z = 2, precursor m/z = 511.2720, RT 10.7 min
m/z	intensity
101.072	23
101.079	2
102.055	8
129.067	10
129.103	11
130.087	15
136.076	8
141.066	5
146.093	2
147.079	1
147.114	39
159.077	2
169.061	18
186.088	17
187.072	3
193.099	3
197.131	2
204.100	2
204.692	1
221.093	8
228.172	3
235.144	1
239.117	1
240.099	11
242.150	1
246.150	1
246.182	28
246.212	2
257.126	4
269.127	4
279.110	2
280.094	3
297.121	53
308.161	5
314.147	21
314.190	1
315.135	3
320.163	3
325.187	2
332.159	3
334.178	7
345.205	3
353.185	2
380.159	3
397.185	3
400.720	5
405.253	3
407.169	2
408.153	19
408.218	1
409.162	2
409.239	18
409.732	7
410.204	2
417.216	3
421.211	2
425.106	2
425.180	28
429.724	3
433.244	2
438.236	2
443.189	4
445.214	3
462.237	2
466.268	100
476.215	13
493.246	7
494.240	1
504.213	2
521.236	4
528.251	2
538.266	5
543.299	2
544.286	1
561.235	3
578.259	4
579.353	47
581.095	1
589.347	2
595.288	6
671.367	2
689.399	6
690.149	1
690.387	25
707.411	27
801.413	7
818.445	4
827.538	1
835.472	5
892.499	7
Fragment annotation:
y1	147.114
y2	246.182
y4	466.268
y5	579.353
y6	707.411
y7	835.472
y8	892.499
b2	187.072
b3	315.135
b4	443.189
y1-H2O	129.103
y1-NH3	130.087
y2-H2O	228.172
y6-NH3	690.387
y7-NH3	818.445
y8-NH3++	438.236
b2-H2O	169.061
b3-H2O	297.121
b4-H2O	425.180
b5-H2O	538.266
b6-H2O	595.288
a1	102.055
a2	159.077
internal-GQ	186.088
internal-GY-CO	193.099
internal-GY	221.093
internal-QI	242.150
internal-QQ	257.126
internal-GQQ	314.147
internal-GYV	320.163
internal-IGY	334.178
internal-IGYV	433.244
internal-QIGY	462.237
imm(Q)	101.072
imm(Y)	136.076
Matches:
  EGQQIGYVK (confidence 99%)
PTMs: none | Formula: C45H72N12O15 | Precursor error: +5.3 ppm | Backbone bonds with an ion: 7 of 8 | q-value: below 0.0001 | Protein: PRC-barrel domain protein (DEACI_0527, A0A8S0VVP1) | Taxon: Acididesulfobacillus acetoxydans | Order taken from the database: G6-Y7

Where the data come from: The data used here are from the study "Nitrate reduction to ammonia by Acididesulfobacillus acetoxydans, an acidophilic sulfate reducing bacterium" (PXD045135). The origin of the sample is Acididesulfobacillus acetoxydans. The sample: strain: DSM 29876; material: cells; medium: anoxic basal medium with glycerol and yeast extract; time: mid-exponential phase; treatment: nitrate as electron acceptor (20 mM nitrate). Cleavage enzyme: trypsin. Instrument and fragmentation method: Orbitrap Exploris 480, HCD.